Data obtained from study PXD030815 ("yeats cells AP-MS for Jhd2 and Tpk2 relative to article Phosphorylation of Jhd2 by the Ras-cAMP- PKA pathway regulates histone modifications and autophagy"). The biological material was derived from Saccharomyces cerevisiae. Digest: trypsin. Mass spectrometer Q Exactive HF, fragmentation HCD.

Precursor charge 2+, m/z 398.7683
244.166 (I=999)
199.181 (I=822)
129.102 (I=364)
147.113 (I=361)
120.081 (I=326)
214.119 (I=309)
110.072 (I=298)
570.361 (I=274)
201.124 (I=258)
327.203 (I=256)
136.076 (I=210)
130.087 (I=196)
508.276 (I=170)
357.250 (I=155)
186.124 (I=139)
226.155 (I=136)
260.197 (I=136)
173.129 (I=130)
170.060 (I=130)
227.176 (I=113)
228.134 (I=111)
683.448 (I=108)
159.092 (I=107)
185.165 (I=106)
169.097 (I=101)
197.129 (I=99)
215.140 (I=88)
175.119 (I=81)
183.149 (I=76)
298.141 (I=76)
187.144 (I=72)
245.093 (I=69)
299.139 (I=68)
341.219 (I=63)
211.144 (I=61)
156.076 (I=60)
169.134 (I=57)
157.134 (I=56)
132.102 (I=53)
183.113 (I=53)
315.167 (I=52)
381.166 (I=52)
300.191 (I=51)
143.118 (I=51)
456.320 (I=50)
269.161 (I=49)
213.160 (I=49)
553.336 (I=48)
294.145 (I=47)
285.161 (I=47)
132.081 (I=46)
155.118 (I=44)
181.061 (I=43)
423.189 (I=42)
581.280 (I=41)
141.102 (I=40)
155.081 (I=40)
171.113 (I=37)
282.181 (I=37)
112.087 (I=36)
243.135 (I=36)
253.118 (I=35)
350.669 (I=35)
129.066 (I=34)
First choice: LNLVPIK
P(correct): 90%
Mods: none | Calculated mass: 795.5218 Da | Error: +0.3 ppm | Intensity explained: 18% | Cleavages seen: 6 of 6 | From protein: Protein RIF2 (RIF2, Q06208) | Position in protein: 42-48 | Taxon: Saccharomyces cerevisiae
Marked peaks: 129.102 [y1-H2O], 130.087 [y1-NH3], 147.113 [y1], 228.134 [b2], 260.197 [y2], 341.219 [b3], 357.250 [y3], 456.320 [y4], 683.448 [y6]